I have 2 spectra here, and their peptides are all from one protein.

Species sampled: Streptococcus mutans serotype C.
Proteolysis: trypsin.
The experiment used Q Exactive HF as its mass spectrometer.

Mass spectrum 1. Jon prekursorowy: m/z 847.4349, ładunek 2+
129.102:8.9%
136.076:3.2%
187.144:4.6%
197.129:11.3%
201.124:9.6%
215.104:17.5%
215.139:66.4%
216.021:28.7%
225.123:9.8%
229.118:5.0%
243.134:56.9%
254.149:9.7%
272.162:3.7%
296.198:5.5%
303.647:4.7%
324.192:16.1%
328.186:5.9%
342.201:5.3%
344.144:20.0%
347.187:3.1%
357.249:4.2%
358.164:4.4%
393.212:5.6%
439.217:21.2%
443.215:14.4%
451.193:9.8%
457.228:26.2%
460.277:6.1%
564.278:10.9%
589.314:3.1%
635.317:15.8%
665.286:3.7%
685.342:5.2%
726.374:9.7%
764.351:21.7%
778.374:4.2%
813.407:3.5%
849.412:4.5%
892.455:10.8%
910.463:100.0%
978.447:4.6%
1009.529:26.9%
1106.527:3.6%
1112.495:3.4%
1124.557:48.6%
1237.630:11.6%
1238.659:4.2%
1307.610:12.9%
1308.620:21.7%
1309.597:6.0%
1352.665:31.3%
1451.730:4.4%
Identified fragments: 910.463 is y(8) | 215.139 is a(2) | 243.134 is b(2) | 1124.557 is y(10) | 1352.665 is y(12) | 1009.529 is y(9) | 457.228 is b(4) | 439.217 is b(4)-H2O | 344.144 is int DID | 215.104 is int VD | 324.192 is b(3)-H2O | 635.317 is int PSHELA | 443.215 is int VDID | 1237.630 is y(11) | 197.129 is int VP | 564.278 is int PSHEL | 892.455 is y(8)-H2O | 451.193 is int PSHE | 225.123 is b(2)-H2O | 726.374 is y(6) | 201.124 is int DI-CO | 129.102 is y(1)-H2O | 460.277 is y(4) | 328.186 is int LVD | 342.201 is b(3) | 685.342 is b(6) | 229.118 is int DI | 1451.730 is y(13) | 813.407 is y(7) | 347.187 is y(3) | 589.314 is y(5)
Candidate: ELVDIDVPSHELAEK (0.99)

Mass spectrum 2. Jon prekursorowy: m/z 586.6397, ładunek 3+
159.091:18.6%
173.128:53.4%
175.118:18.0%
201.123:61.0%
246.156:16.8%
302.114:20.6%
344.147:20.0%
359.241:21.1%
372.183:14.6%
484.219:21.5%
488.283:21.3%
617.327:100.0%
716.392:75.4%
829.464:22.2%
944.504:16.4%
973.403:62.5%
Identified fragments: 617.327 is y(5) | 716.392 is y(6) | 201.123 is int IS | 173.128 is int IS-CO | 484.219 is b(4)-H2O | 488.283 is y(4) | 359.241 is y(3) | 302.114 is b(2) | 159.091 is imm(W) | 175.118 is y(1) | 246.156 is y(2) | 944.504 is y(8)
Candidate: WDISIQADLVEEIAR (0.99)

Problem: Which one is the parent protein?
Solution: Phenylalanine--tRNA ligase beta subunit (pheT, Q8CWX2).

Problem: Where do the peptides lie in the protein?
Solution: ELVDIDVPSHELAEK (10-24), WDISIQADLVEEIAR (458-472).

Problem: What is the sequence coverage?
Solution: Coverage by residue: 30 of 801 (4%).